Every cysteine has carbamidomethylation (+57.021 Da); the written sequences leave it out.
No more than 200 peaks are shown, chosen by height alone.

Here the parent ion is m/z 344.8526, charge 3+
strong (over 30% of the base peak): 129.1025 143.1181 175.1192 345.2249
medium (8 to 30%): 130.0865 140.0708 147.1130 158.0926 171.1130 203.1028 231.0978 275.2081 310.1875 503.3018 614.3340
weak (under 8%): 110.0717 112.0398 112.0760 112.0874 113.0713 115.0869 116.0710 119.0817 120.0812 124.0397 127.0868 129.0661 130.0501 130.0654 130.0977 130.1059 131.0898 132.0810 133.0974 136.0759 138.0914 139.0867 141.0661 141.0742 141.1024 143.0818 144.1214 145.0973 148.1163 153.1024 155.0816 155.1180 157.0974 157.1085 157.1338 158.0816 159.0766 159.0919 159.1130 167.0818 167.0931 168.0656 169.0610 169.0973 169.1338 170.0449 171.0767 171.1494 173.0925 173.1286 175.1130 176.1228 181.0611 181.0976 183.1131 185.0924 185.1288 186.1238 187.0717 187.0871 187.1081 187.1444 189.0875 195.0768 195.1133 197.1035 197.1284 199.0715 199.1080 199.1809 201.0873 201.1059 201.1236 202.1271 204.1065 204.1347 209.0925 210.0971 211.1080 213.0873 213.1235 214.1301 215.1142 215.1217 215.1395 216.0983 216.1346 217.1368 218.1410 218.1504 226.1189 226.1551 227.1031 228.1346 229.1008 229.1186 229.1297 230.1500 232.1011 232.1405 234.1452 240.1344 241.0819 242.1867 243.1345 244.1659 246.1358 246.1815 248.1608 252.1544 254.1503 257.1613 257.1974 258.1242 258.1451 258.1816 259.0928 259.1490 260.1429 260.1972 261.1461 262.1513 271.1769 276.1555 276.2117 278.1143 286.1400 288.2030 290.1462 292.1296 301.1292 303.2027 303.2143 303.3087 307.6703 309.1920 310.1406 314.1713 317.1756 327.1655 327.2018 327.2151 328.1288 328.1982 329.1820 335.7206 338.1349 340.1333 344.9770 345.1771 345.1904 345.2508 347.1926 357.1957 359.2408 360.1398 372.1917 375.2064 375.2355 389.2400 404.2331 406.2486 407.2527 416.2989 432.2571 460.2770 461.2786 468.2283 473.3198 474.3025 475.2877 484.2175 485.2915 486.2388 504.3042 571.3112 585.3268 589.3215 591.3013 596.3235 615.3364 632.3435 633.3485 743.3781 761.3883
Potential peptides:
1) GITEEPMKK: secure
Monoisotopic mass: 1031.5321 Da; Mass error: +3.7 ppm; Share of listed intensity explained: 32%; Source protein: Apoptotic chromatin condensation inducer in the nucleus (Acin1, Q9JIX8)
Peak assignments: a2 at 143.1181; y1-H2O at 129.1025; y1 at 147.1130; y1-NH3 at 130.0865; y4 at 503.3018; y2 at 275.2081; b2 at 171.1130; y5-H2O at 614.3340; internal PMK at 357.1957; b2-H2O at 153.1024; y4 isotope at 504.3042; y2-H2O at 257.1974; y3 at 406.2486; y5 at 632.3435; a2 isotope at 144.1214; internal EPMK at 486.2388; y5-H2O isotope at 615.3364; y6 at 761.3883; a3 at 244.1659; y4++ at 252.1544; y6-H2O++ at 372.1917; y2-NH3 at 258.1816; y6-H2O at 743.3781; y5-H2O++ at 307.6703; y4-H2O at 485.2915; y1-NH3 isotope at 131.0898; b3-H2O at 254.1503; y2 isotope at 276.2117; y5 isotope at 633.3485; y3-NH3++ at 195.1133; y3 isotope at 407.2527; y1 isotope at 148.1163; internal TEE at 360.1398

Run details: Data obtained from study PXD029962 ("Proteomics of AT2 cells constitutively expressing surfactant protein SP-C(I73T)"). Taxon: Mus musculus. Experimental condition: strain: C57BL/6J; material: isolated lung alveolar type 2 cells; genotype: wild type (WT/CreERT). Protein cleavage by trypsin. Tandem mass spectra were obtained on Q Exactive HF by means of HCD fragmentation.